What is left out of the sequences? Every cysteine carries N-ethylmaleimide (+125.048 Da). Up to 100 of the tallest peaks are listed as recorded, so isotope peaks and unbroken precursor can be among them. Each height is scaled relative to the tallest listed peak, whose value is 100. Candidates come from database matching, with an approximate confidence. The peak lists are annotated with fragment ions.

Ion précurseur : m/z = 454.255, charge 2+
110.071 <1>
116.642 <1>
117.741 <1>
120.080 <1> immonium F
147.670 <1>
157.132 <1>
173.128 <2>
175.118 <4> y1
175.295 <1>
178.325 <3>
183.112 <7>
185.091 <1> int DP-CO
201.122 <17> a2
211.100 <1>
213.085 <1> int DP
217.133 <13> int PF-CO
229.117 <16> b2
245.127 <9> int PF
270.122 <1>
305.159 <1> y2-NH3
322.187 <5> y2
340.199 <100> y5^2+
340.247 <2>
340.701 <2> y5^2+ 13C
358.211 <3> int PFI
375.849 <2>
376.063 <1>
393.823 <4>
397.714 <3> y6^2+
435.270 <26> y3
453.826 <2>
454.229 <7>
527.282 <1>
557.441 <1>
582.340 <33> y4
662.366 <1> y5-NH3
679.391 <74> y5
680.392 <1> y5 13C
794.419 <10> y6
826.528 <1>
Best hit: IDPFIFR [99%]
Elemental formula: C45H66N10O10
Bonds covered: 6 of 6

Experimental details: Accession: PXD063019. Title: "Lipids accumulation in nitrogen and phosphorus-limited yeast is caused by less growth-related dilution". Species in the dataset: Yarrowia lipolytica and Rhodotorula toruloides. The digestion used trypsin. Peptide fragmentation: HCD.